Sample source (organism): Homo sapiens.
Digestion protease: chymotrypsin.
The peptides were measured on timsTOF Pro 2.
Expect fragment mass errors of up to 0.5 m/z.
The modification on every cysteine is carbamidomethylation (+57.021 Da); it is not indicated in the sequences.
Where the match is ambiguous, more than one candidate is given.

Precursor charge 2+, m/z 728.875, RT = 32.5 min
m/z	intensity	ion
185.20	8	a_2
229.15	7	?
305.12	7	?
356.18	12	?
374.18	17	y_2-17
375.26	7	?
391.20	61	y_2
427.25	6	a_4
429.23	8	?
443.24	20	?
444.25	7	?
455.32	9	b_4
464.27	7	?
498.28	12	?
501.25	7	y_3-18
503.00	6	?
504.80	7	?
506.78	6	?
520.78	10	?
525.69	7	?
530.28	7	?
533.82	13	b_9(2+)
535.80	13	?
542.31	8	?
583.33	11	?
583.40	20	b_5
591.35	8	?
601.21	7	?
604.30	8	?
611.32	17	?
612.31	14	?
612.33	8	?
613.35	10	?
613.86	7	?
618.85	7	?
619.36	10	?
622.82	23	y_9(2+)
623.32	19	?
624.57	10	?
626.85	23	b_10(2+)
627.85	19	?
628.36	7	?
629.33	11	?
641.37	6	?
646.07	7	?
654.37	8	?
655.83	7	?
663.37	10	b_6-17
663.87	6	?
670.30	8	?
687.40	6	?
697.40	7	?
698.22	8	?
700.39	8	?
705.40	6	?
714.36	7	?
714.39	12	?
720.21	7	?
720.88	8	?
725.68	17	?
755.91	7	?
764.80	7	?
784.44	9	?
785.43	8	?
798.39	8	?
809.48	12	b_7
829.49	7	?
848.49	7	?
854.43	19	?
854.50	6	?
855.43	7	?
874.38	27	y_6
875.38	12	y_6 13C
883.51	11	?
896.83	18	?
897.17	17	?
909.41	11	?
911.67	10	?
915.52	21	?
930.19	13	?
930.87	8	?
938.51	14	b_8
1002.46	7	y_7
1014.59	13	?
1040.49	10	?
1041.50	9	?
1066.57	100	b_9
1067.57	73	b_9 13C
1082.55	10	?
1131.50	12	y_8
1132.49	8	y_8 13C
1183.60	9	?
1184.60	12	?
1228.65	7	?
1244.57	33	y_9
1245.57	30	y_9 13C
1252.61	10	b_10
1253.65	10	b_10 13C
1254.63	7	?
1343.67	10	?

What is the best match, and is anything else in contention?
VIIEKPEEQWW
Assignment confidence: confident
Other candidates: nothing close

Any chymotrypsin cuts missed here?
1, namely after W10.

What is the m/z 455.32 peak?
The signal at m/z 455.32 corresponds to b_4, namely the first 4 residues (VIIE), charge 1+.

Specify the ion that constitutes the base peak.
The peak at m/z 1066.57 is assigned to b_9, which represents the first 9 residues (VIIEKPEEQ), charge 1+.